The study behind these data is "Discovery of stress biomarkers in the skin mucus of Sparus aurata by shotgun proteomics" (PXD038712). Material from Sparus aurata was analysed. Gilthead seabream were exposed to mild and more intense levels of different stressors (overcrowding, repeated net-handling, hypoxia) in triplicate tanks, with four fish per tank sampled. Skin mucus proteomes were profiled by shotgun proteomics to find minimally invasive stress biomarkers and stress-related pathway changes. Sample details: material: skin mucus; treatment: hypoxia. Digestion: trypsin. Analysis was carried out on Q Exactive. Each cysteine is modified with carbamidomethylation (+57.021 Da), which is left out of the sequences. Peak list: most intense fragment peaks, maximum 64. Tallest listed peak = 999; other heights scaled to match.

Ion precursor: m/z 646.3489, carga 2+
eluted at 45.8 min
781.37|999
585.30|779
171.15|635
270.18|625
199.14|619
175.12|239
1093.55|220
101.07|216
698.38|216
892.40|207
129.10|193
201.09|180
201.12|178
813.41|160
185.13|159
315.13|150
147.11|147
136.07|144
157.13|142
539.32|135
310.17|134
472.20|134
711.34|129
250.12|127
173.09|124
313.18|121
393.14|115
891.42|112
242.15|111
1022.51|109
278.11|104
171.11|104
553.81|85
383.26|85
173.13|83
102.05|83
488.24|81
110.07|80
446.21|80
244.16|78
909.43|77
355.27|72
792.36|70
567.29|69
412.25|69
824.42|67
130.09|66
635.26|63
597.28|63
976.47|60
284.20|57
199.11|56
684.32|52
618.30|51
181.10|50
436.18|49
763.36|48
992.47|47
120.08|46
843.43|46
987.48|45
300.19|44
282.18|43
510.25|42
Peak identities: 147.11 -> y1 +K | 310.17 -> y2 +Y | 510.25 -> y4 +AE | 597.28 -> y5 +S | 684.32 -> y6 +S | 781.37 -> y7 +P | 909.43 -> y8 +Q | 1022.51 -> y9 +L | 1093.55 -> y10 +A | 199.14 -> b2 +VV | 270.18 -> b3 +A | 383.26 -> b4 +L | 129.10 -> y1-H2O | 130.09 -> y1-NH3 | 763.36 -> y7-H2O | 891.42 -> y8-H2O | 892.40 -> y8-NH3 | 446.21 -> y8-H2O²⁺ | 171.15 -> a2 | 355.27 -> a4 | 157.13 -> AL-CO internal | 171.11 -> VA internal | 185.13 -> AL internal | 242.15 -> LQ internal | 284.20 -> VAL internal | 313.18 -> ALQ internal | 412.25 -> VALQ internal | 472.20 -> PSSAE internal | 635.26 -> PSSAEY internal | 101.07 -> imm Q | 102.05 -> imm E | 136.07 -> imm Y
Call: VVALQPSSAEYK
Confidence in the match: 0.99
PTMs: none
Molecular formula: C58H94N14O19
Precursor mass error: +1.0 ppm
Explained intensity: 61%
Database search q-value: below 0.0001
Neutral mass: 1290.683 Da
Stretches of unproven order: A9-E10
Looks chimeric with: AENYDIPPTDR [z=2] - 175.12 -> y1 | 201.09 -> b2 | 315.13 -> b3 | 488.24 -> y4 | 585.30 -> y5 | 698.38 -> y6 | 813.41 -> y7 | 976.47 -> y8